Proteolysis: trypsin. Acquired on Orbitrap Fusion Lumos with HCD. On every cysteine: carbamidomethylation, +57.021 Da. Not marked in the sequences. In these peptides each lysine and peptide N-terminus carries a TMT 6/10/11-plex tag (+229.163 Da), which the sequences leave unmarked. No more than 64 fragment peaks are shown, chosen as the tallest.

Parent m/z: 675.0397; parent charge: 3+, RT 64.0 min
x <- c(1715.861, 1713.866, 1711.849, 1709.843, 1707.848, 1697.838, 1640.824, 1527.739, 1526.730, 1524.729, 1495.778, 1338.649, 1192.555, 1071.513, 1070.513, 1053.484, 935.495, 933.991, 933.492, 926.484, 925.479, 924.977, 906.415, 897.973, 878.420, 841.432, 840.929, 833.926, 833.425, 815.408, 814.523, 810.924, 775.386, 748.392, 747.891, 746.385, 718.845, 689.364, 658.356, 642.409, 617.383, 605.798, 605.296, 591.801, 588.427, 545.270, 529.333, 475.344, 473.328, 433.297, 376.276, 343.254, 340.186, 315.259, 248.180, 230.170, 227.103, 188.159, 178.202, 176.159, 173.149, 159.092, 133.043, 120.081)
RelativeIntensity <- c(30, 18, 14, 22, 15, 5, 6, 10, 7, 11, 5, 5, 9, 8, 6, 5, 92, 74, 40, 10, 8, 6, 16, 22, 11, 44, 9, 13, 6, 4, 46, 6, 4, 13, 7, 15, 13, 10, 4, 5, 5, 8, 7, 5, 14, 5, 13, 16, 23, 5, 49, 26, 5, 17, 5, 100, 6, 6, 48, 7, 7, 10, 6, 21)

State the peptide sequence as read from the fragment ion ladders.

At charge 3+, a precursor m/z of 675.0397 gives a neutral mass of 2022.097 Da.

y ladder, read from the C-terminal end, beginning with water plus a proton (19.018):
y1 376.276: +357.258 = K(+229.16)
y2 475.344: +99.068 = V
y3 588.427: +113.083 = L/I
y5 814.523: +226.096 = a gap that could be E + P
Step from the final y ion to the whole peptide (MH+): 1208.58 = an unassigned stretch

b ladder, read from the N-terminal end, beginning with a proton (1.007):
b1 343.254: +342.247 = L/I with the terminal +229.16
b2 529.333: +186.079 = W
b3 689.364: +160.031 = C(+57.02)
b4 746.385: +57.021 = G
b5 906.415: +160.030 = C(+57.02)
b6 1053.484: +147.069 = F

Across the two ladders, b 1053.484 to the complement of y 814.523: 156.10 = R

So far the sequence reads LWCGCFR[226.096 Da]LVK, with masses in place of the unread parts. Read L as L or I.

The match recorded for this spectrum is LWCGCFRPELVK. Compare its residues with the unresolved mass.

226.096: PE, 226.095 by calculation
The whole peptide comes to 2022.095 Da, against 2022.097 measured.

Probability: 99%
Peak identities: whole tag (230.170), y1+ (376.276), y5+ (814.523), b1+ (343.254), imm(F) (120.081), a1+ (315.259), b5+ (906.415), y2+ (475.344), b4+ (746.385), y3+ (588.427), b2+ (529.333), a5+ (878.420), b3+ (689.364), imm(W) (159.092), y11++ (840.929), b7-NH3+ (1192.555), b7++ isotope (605.798), y10++ (747.891), b7++ (605.296), imm(C(cam)) (133.043), b6+ (1053.484), int PEL (340.186), b11-H2O++ (815.408)